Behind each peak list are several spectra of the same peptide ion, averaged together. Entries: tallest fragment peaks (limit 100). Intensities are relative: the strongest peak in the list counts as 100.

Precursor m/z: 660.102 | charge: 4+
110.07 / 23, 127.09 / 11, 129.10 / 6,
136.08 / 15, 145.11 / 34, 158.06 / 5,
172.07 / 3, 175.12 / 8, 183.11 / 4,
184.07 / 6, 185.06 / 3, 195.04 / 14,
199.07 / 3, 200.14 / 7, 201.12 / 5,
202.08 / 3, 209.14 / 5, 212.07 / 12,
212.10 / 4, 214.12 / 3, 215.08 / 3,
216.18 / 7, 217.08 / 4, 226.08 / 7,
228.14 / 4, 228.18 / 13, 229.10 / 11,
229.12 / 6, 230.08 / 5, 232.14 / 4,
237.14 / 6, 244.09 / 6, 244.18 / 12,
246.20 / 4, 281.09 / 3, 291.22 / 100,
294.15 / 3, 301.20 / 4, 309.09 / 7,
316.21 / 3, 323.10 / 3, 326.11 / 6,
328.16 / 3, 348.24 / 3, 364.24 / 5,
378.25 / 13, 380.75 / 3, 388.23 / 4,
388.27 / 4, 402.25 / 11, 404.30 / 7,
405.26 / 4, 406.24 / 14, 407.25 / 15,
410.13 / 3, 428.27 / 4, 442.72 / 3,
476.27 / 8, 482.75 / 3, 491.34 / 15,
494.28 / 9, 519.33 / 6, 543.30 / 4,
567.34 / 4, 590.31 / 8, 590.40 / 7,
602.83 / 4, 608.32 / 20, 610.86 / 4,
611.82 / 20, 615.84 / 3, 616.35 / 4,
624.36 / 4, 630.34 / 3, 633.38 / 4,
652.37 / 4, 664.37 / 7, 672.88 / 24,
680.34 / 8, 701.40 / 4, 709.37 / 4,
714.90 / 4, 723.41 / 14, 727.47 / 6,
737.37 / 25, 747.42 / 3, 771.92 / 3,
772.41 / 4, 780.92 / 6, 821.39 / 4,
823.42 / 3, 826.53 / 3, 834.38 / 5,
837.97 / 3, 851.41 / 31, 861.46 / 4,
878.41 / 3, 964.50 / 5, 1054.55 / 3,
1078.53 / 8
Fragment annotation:
| m/z | ion |
|---|---|
| 291.22 | y_1 |
| 406.24 | y_2 |
| 519.33 | y_3 |
| 633.38 | y_4 |
| 747.42 | y_5 |
| 861.46 | y_6 |
| 567.34 | y_7++ |
| 624.36 | y_8++ |
| 672.88 | y_9++ |
| 723.41 | y_10++ |
| 780.92 | y_11++ |
| 244.18 | b_1 |
| 407.25 | b_2 |
| 494.28 | b_3 |
| 608.32 | b_4 |
| 737.37 | b_5 |
| 851.41 | b_6 |
| 964.50 | b_7 |
| 388.23 | y_2-H2O |
| 616.35 | y_4-NH3 |
| 615.84 | y_8-NH3++ |
| 664.37 | y_9-NH3++ |
| 714.90 | y_10-NH3++ |
| 771.92 | y_11-H2O++ |
| 772.41 | y_11-NH3++ |
| 476.27 | b_3-H2O |
| 590.31 | b_4-H2O |
| 834.38 | b_6-NH3 |
| 216.18 | a_1 |
| 709.37 | a_5 |
| 823.42 | a_6 |
| 184.07 | int(SN-H2O) |
| 199.07 | int(DT-H2O) |
| 200.14 | int(NI-CO) |
| 201.12 | int(ID-CO) |
| 202.08 | int(SN) |
| 212.10 | int(PN) |
| 217.08 | int(DT) |
| 226.08 | int(NE-H2O) |
| 228.14 | int(NI) |
| 229.10 | int(NN) |
| 229.12 | int(ID) |
| 244.09 | int(NE) |
| 136.08 | imm(Y) |
| 145.11 | tag ion |
Call: (itraq4)-VYSNENIIDTPNK(itraq4)NNNLDK(itraq4) - 99%
Mods: an iTRAQ 4-plex tag on the N-terminus, an iTRAQ 4-plex tag on K13 and an iTRAQ 4-plex tag on K19
Formula: C105[13C]9H185N30[15N]3O38
Monoisotopic mass: 2636.3771 Da
Residues whose order the peaks leave open: none

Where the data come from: Origin (species): Plasmodium falciparum. Fragmentation used: HCD.